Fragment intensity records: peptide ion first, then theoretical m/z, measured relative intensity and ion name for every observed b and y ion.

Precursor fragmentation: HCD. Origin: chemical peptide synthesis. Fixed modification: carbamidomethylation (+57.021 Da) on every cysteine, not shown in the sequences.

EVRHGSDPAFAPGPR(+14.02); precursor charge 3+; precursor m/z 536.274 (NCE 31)
189.135 ... 2 y1
220.634 ... 32 y4 2+
256.153 ... 2 y5 2+
286.187 ... 2 y2
290.154 ... 2 b5 2+
333.670 ... 3 b6 2+
343.209 ... 8 y3
385.219 ... 3 b3
391.183 ... 58 b7 2+
413.732 ... 8 y8 2+
439.709 ... 37 b8 2+
440.262 ... 100 y4
475.228 ... 61 b9 2+
511.299 ... 37 y5
522.278 ... 2 b4
548.762 ... 18 b10 2+
579.300 ... 2 b5
584.281 ... 7 b11 2+
658.367 ... 53 y6
666.332 ... 5 b6
689.852 ... 2 y13 2+
729.404 ... 13 y7
781.359 ... 51 b7
826.457 ... 26 y8
949.449 ... 21 b9
1096.517 ... 4 b10
1167.554 ... 4 b11

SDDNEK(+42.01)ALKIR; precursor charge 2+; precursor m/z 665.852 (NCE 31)
175.119 ... 46 y1
203.066 ... 22 b2
288.203 ... 49 y2
318.093 ... 21 b3
385.766 ... 10 y6 2+
416.298 ... 58 y3
432.136 ... 11 b4
450.287 ... 9 y7 2+
507.309 ... 55 y8 2+
529.382 ... 47 y4
561.179 ... 19 b5
564.822 ... 92 y9 2+
600.419 ... 100 y5
622.336 ... 17 y10 2+
731.284 ... 7 b6
770.525 ... 93 y6
802.321 ... 8 b7
899.567 ... 38 y7
915.405 ... 3 b8
1013.610 ... 21 y8
1128.637 ... 17 y9
1156.584 ... 11 b10

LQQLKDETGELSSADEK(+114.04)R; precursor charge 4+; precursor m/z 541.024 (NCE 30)
175.119 ... 12 y1
209.132 ... 1 y2 2+
242.150 ... 62 b2
273.653 ... 3 y3 2+
331.167 ... 9 y4 2+
363.711 ... 2 b6 2+
366.685 ... 13 y5 2+
370.208 ... 18 b3
410.201 ... 18 y6 2+
417.257 ... 28 y2
453.717 ... 22 y7 2+
478.756 ... 4 b8 2+
483.293 ... 7 b4
507.267 ... 2 b9 2+
510.259 ... 12 y8 2+
546.299 ... 37 y3
571.788 ... 33 b10 2+
574.781 ... 4 y9 2+
603.291 ... 5 y10 2+
628.330 ... 8 b11 2+
640.648 ... 5 y16 3+
653.815 ... 4 y11 2+
661.326 ... 100 y4
671.846 ... 4 b12 2+
683.335 ... 6 y17 3+
715.362 ... 4 b13 2+
726.414 ... 3 b6
732.363 ... 60 y5
819.396 ... 64 y6
839.898 ... 5 y14 2+
855.457 ... 6 b7
896.440 ... 3 y15 2+
906.428 ... 60 y7
956.505 ... 3 b8
1013.526 ... 9 b9
1019.512 ... 8 y8
1142.569 ... 18 b10
1255.653 ... 2 b11

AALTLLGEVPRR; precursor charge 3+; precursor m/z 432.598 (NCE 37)
143.081 ... 42 b2
175.119 ... 75 y1
214.640 ... 12 y3 2+
256.166 ... 10 b3
264.174 ... 35 y4 2+
328.696 ... 6 y5 2+
357.213 ... 46 b4
413.748 ... 98 y7 2+
428.273 ... 33 y3
470.297 ... 83 b5
520.814 ... 100 y9 2+
527.341 ... 20 y4
577.356 ... 30 y10 2+
612.875 ... 9 y11 2+
656.384 ... 7 y5
713.405 ... 59 y6
826.489 ... 29 y7
939.573 ... 5 y8

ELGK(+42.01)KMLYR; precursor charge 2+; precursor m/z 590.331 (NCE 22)
175.119 ... 11 y1
338.182 ... 14 y2
440.757 ... 11 y6 2+
451.266 ... 15 y3
469.268 ... 65 y7 2+
470.261 ... 25 b4
525.810 ... 100 y8 2+
582.307 ... 63 y4
710.402 ... 49 y5
937.529 ... 43 y7
1005.544 ... 9 b8

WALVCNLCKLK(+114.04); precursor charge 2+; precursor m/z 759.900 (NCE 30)
258.124 ... 100 b2
261.156 ... 41 y1
371.208 ... 65 b3
374.240 ... 18 y2
470.276 ... 9 b4
502.335 ... 23 y3
525.265 ... 11 y7 2+
574.799 ... 5 y8 2+
630.307 ... 2 b5
631.341 ... 12 y9 2+
662.365 ... 36 y4
775.449 ... 15 y5
857.434 ... 4 b7
889.492 ... 31 y6
1049.523 ... 89 y7
1145.559 ... 4 b9
1148.591 ... 47 y8
1258.644 ... 12 b10
1261.676 ... 20 y9
1332.713 ... 8 y10

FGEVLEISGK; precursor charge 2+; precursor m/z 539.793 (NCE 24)
147.113 ... 2 y1
204.134 ... 9 y2
205.097 ... 53 b2
291.166 ... 26 y3
323.692 ... 3 y6 2+
334.140 ... 67 b3
373.226 ... 1 y7 2+
404.250 ... 21 y4
433.208 ... 32 b4
437.748 ... 6 y8 2+
533.293 ... 45 y5
546.292 ... 10 b5
646.377 ... 100 y6
675.335 ... 7 b6
745.445 ... 61 y7
788.419 ... 4 b7
874.488 ... 39 y8
931.509 ... 55 y9

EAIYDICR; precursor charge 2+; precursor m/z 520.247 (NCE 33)
175.119 ... 13 y1
201.087 ... 24 b2
314.171 ... 2 b3
335.150 ... 11 y2
363.666 ... 3 y5 2+
448.234 ... 43 y3
563.261 ... 64 y4
726.324 ... 100 y5
839.408 ... 23 y6
910.445 ... 4 y7

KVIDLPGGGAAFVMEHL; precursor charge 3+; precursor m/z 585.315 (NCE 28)
132.102 ... 11 y1
228.171 ... 3 b2
269.161 ... 34 y2
314.660 ... 6 y5 2+
333.713 ... 3 b6 2+
341.255 ... 7 b3
362.224 ... 7 b7 2+
388.194 ... 19 y6 2+
390.734 ... 13 b8 2+
398.203 ... 16 y3
419.245 ... 26 b9 2+
423.713 ... 7 y7 2+
454.764 ... 31 b10 2+
456.282 ... 8 b4
490.282 ... 18 b11 2+
529.244 ... 81 y4
563.816 ... 9 b12 2+
569.366 ... 47 b5
593.290 ... 26 y12 2+
613.351 ... 3 b13 2+
628.312 ... 100 y5
649.832 ... 2 y13 2+
666.419 ... 2 b6
723.440 ... 6 b7
775.381 ... 91 y6
780.461 ... 7 b8
811.922 ... 3 b16 2+
837.483 ... 69 b9
846.418 ... 50 y7
908.520 ... 62 b10
917.455 ... 6 y8
974.476 ... 4 y9
979.557 ... 50 b11
1031.498 ... 3 y10
1088.519 ... 9 y11
1126.625 ... 12 b12

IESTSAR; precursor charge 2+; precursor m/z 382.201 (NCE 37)
175.119 ... 64 y1
246.156 ... 7 y2
333.188 ... 12 y3
434.236 ... 6 y4
521.268 ... 100 y5
650.310 ... 66 y6